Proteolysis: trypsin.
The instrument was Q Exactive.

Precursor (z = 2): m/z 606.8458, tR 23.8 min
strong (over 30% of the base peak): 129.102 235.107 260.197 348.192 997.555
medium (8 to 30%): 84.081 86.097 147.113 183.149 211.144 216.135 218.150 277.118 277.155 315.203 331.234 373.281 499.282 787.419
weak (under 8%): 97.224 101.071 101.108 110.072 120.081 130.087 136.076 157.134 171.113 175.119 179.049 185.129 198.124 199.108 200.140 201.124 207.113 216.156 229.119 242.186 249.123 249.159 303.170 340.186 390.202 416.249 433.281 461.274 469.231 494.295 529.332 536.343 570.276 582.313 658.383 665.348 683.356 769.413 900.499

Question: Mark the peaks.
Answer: y1 +K at 147.113; y2 +A at 218.150; y3 +P at 315.203; y4 +T at 416.249; y5 +L at 529.332; y6 +E at 658.383; y7 +E at 787.419; y8 +I at 900.499; y9 +P at 997.555; y9++ at 499.282; b2 +SK at 216.135; y1-H2O at 129.102; y1-NH3 at 130.087; y2-H2O at 200.140; y2-NH3 at 201.124; y7-H2O at 769.413; b2-H2O at 198.124; b2-NH3 at 199.108; internal-PIE at 340.186; internal-PIEE at 469.231; internal-PIEEL at 582.313; internal-PIEELT at 683.356; imm. K-NH3 at 84.081; imm. L/I at 86.097; imm. K at 101.108

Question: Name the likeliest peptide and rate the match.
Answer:
1. SKPIEELTPAK [almost certain]

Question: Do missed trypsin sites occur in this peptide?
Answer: No missed sites.